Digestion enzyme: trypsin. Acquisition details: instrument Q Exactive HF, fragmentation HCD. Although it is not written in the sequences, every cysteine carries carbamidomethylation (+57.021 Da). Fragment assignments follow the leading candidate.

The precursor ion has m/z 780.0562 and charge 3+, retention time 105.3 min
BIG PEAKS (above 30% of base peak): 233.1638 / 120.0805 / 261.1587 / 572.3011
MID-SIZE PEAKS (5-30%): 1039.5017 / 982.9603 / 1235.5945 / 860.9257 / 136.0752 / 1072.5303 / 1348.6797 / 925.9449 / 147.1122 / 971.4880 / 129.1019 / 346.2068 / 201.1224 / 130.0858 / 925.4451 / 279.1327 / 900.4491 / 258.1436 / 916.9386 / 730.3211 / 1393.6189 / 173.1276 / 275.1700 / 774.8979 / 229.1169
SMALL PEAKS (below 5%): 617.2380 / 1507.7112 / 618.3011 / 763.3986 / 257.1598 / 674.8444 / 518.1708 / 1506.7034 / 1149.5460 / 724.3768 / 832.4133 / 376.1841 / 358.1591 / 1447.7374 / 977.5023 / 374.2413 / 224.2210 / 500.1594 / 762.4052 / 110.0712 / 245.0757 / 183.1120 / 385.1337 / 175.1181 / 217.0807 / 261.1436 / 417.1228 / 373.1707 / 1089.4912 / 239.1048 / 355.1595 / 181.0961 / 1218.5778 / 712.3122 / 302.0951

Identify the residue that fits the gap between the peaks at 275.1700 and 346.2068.
A residue mass of 71.0371, that of alanine (A), matches the observed gap of 71.0368.

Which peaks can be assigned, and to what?
* 233.1638 = a2
* 120.0805 = imm F
* 261.1587 = b2
* 572.3011 = y5
* 1039.5017 = y19 2+
* 982.9603 = y18 2+
* 1235.5945 = y11
* 860.9257 = y16 2+
* 136.0752 = imm Y
* 1072.5303 = y10
* 1348.6797 = y12
* 925.9449 = y17 2+ isotope
* 147.1122 = y1
* 971.4880 = y9
* 129.1019 = y1-H2O
* 346.2068 = y3
* 201.1224 = internal TV
* 130.0858 = y1-NH3
* 925.4451 = y17 2+
* 900.4491 = y8
* 258.1436 = y2-NH3
* 916.9386 = y17-NH3 2+
* 173.1276 = internal TV-CO
* 275.1700 = y2
* 774.8979 = y14 2+
* 229.1169 = internal LD
* 257.1598 = y2-H2O
* 674.8444 = y12 2+
* 724.3768 = y13 2+
* 832.4133 = y15 2+
* 376.1841 = internal FLD
* 358.1591 = internal LDE
* 1447.7374 = y13
* 374.2413 = b3
* 245.0757 = internal DE
* 183.1120 = internal TV-H2O
* 217.0807 = internal DT
* 417.1228 = internal DEGD
* 373.1707 = internal GDTV
* 1218.5778 = y11-NH3
* 302.0951 = internal DEG

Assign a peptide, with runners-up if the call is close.
LFLDEGDTVIYTAGRDPEAQK (0.99)

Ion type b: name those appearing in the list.
b2 and b3.

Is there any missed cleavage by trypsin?
It contains 1, located after R15.

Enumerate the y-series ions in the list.
y1, y2, y3, y5, y8, y9, y10, y11, y12, y13, y14, y15, y16, y17, y18 and y19.